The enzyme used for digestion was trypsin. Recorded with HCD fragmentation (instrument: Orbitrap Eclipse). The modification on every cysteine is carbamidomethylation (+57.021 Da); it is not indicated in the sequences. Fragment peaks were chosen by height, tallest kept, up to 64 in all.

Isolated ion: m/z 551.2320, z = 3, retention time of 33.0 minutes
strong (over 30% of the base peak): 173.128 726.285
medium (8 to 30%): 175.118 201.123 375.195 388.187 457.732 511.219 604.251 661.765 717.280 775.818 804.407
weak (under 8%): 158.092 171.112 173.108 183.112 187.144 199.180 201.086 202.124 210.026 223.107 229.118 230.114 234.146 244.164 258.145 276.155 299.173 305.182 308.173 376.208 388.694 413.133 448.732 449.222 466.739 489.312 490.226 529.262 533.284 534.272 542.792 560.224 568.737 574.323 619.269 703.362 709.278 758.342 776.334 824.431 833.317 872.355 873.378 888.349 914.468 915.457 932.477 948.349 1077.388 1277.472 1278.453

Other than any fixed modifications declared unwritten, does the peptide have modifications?
No modifications to list.

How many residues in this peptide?
14 residues in total.

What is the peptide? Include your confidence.
TVEDADMDREDAER
Posterior probability: 0.99

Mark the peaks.
158.092 -> y1-17, 173.128 -> a2, 175.118 -> y1, 183.112 -> b2-18, 201.086 -> int(AE), 201.123 -> b2, 202.124 -> b2 isotope, 229.118 -> int(VE), 375.195 -> y3, 388.187 -> y6^2, 490.226 -> y4, 511.219 -> y8^2, 560.224 -> y9-17^2, 568.737 -> y9^2, 604.251 -> y10^2, 619.269 -> y5, 661.765 -> y11^2, 717.280 -> y12-18^2, 726.285 -> y12^2, 758.342 -> y6-17, 775.818 -> y13^2

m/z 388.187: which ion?
At m/z 388.187: y6^2, corresponding to the last 6 residues (REDAER), charge 2+.